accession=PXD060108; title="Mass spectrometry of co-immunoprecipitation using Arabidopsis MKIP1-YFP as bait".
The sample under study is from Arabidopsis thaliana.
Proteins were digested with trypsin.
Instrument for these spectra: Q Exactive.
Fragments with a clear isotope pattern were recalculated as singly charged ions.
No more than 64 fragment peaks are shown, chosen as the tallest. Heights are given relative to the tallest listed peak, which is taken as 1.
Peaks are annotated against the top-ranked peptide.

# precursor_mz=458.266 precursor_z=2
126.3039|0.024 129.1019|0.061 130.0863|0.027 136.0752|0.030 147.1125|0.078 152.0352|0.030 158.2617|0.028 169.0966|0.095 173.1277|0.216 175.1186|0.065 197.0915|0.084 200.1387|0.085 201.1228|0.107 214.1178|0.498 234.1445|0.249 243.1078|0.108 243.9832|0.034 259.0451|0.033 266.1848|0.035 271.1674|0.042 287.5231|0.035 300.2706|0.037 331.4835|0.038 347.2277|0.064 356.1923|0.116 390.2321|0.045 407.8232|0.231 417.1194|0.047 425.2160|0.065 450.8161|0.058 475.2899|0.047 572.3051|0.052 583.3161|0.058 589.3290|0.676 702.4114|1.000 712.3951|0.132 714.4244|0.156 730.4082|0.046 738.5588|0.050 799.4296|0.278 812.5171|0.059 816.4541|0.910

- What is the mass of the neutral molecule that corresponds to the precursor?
  914.517 Da. Working: subtract the proton mass 1.00728 from the m/z, then multiply by 2.

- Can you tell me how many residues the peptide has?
  Residues: 8.

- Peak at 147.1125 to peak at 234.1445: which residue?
  Gap of 87.0320 observed, consistent with residue mass 87.0320 for serine (S).

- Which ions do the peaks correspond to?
  129.10 → y1-H2O
130.09 → y1-NH3
147.11 → y1
173.13 → internal LS-CO
197.09 → b2-NH3
201.12 → internal LS
214.12 → b2
234.14 → y2
243.11 → internal NQ
347.23 → y3
356.19 → internal INQ
475.29 → y4
572.31 → y5-NH3
589.33 → y5
702.41 → y6
799.43 → y7-NH3
816.45 → y7

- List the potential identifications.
  * VNINQLSK, probability 99%

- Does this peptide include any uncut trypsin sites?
  None present.

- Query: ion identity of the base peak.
  Peak m/z 702.4114 -> y6: the last 6 residues (INQLSK), charge 1+.

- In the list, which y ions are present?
  y1, y2, y3, y4, y5, y6 and y7.

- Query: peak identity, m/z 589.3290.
  The peak at m/z 589.3290 is the ion y5, which here means the last 5 residues (NQLSK), charge 1+.